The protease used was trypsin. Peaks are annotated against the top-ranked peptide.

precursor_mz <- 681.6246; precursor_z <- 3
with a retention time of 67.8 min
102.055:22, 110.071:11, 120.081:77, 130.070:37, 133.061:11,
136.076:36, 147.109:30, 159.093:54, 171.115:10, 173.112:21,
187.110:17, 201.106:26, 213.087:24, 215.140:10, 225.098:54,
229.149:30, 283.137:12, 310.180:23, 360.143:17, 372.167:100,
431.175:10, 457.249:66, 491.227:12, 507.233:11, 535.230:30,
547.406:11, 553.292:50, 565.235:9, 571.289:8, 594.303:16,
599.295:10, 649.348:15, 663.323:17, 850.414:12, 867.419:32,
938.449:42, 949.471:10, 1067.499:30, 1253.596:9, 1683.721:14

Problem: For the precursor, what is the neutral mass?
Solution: 2041.852 Da, i.e. (m/z − 1.00728) × 3.

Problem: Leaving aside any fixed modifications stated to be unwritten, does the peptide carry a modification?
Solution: No, none to report.

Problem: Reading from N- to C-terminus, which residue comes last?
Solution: K, lysine.

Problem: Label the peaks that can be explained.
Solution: E immonium = 102.055 | H immonium = 110.071 | F immonium = 120.081 | Y immonium = 136.076 | W immonium = 159.093 | b2 = 213.087 | SH internal = 225.098 | y2 = 310.180 | SHF internal = 372.167 | y3 = 457.249 | SHFY internal = 535.230 | y4 = 594.303 | y5-18 = 663.323 | y6 = 867.419 | y7 = 938.449 | y8 = 1067.499 | y9 = 1253.596 | y13 = 1683.721

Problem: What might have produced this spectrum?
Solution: DPFAEDDWEAWSHFYK
P(correct): 99%

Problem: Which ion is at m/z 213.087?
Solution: m/z: 213.087 | Ion: b2 | Description: the first 2 residues (DP), charge 1+

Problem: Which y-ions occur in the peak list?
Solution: y2, y3, y4, y6, y7, y8, y9 and y13.